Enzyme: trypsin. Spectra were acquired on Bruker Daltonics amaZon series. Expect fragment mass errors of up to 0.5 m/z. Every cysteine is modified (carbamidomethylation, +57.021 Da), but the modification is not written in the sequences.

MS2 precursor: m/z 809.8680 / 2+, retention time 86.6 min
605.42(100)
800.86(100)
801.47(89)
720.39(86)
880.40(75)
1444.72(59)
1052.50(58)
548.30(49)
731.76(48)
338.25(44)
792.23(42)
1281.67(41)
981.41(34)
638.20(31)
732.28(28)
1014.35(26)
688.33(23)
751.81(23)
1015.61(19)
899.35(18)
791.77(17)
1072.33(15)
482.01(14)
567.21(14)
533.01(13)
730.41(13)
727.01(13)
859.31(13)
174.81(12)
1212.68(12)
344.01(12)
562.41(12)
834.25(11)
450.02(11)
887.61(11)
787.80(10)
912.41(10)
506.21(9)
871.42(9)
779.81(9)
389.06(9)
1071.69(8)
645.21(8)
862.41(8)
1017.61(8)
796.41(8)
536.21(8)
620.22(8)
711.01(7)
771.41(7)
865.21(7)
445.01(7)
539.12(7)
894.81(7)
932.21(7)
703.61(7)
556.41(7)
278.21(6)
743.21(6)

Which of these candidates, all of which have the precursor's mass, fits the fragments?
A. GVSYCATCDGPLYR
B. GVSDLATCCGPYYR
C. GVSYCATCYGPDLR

A, i.e. GVSYCATCDGPLYR. Ion matches (b and y): 18 for A, 7 for B and 12 for C.

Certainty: confident, 99%
Peak assignments:
y2	338.25
b4-H2O	389.06
a5	539.12
y4	548.30
b5	567.21
y5	605.42
b6-H2O	620.22
b6	638.20
y11 2+	688.33
y6	720.39
y12 2+	731.76
precursor-H2O 2+	800.86
y7-H2O	862.41
y7	880.40
b8	899.35
y8	981.41
b9	1014.35
y9	1052.50
y10	1212.68
b12	1281.67
b13	1444.72